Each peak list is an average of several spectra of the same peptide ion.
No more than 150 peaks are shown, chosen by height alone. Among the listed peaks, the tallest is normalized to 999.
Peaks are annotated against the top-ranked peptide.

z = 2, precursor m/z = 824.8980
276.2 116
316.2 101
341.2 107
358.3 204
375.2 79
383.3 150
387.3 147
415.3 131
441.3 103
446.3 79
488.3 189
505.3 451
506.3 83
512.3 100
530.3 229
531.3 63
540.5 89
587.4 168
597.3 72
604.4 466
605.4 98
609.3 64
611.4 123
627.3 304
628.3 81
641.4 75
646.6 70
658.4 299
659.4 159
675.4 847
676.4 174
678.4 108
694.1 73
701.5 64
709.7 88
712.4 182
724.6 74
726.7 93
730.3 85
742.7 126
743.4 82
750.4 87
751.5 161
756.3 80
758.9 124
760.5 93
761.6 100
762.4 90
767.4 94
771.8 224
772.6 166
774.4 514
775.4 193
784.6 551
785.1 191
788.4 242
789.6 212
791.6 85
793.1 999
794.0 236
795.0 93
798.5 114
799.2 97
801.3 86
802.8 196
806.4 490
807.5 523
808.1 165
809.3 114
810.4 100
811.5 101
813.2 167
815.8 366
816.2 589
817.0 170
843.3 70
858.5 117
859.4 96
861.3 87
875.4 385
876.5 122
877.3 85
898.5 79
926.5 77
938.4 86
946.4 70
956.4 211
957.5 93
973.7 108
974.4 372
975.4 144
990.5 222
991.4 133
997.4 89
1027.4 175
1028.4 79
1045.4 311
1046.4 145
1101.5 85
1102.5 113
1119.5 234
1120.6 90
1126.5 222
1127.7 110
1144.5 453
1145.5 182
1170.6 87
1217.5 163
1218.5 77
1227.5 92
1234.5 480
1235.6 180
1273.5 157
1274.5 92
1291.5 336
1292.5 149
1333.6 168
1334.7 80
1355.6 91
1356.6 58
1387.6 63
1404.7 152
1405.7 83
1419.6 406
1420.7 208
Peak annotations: b3 316.2 | y3 358.3 | a4 387.3 | b4 415.3 | y4 505.3 | y4+i 506.3 | b5-H2O 512.3 | b5 530.3 | b5+i 531.3 | y5 604.4 | y5+i 605.4 | b6-H2O 641.4 | y6 675.4 | y6+i 676.4 | y14(2+) 751.5 | b7-H2O 756.3 | b7 774.4 | b7+i 775.4 | y7 788.4 | precursor-H2O(2+) 816.2 | b8-H2O 843.3 | b8 861.3 | y8 875.4 | y8+i 876.5 | a9 946.4 | b9-H2O 956.4 | b9-H2O+i 957.5 | b9 974.4 | b9+i 975.4 | y9 990.5 | y9+i 991.4 | b10-H2O 1027.4 | b10-H2O+i 1028.4 | b10 1045.4 | b10+i 1046.4 | y10-H2O 1101.5 | y10-NH3 1102.5 | y10 1119.5 | y10+i 1120.6 | b11-H2O 1126.5 | b11-H2O+i 1127.7 | b11 1144.5 | b11+i 1145.5 | y11-NH3 1217.5 | y11-NH3+i 1218.5 | y11 1234.5 | y11+i 1235.6 | b12-H2O 1273.5 | b12-H2O+i 1274.5 | b12 1291.5 | b12+i 1292.5 | y12 1333.6 | y12+i 1334.7 | y13-NH3 1387.6 | y13 1404.7 | y13+i 1405.7 | b13 1419.6 | b13+i 1420.7
Putative peptide: FPAVDEDSIAVM(+15.99)KPN
Posterior probability: 0.99
Runners-up: none close
Mods: oxidation on M12 | Elemental formula: C72H113N17O25S | Protein's organism: Schizosaccharomyces pombe | Stretches of unproven order: P14-N15

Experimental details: Origin (species): Schizosaccharomyces pombe. MS/MS fragmentation: CID. The fragment scans are low resolution (about ±0.5 m/z).